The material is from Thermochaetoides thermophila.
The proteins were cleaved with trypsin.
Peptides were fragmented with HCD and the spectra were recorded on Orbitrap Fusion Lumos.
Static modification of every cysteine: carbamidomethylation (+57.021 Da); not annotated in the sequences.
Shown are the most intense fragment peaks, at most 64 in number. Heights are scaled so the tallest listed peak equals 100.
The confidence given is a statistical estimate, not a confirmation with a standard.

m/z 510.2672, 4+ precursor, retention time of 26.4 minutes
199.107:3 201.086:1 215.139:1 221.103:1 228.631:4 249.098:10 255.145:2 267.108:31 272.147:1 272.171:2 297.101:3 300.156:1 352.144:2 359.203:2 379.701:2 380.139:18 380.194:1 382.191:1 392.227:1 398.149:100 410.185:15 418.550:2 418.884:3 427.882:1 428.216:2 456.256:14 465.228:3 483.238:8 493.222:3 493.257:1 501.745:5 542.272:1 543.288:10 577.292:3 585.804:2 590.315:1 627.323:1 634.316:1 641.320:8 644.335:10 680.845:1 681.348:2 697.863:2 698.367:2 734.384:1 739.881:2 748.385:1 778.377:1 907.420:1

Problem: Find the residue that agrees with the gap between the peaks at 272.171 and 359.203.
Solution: Gap of 87.032 observed, consistent with residue mass 87.032 for serine (S).

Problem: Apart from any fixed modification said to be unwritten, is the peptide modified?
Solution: The answer is no.

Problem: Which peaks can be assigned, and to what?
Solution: 456.256 y4; 543.288 y5; 644.335 y6; 641.320 b12^2; 228.631 y4^2; 577.292 b11^2; 199.107 b2; 255.145 y2-17; 428.216 b12^3 M+1; 359.203 y3; 698.367 b13^2 M+1; 272.171 y2; 697.863 b13^2; 734.384 b7; 427.882 b12^3; 300.156 b3; 272.147 y5^2; 748.385 b14^2

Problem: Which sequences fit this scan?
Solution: TPTPSHLPHGQQLTSPSPR
ID confidence: 99%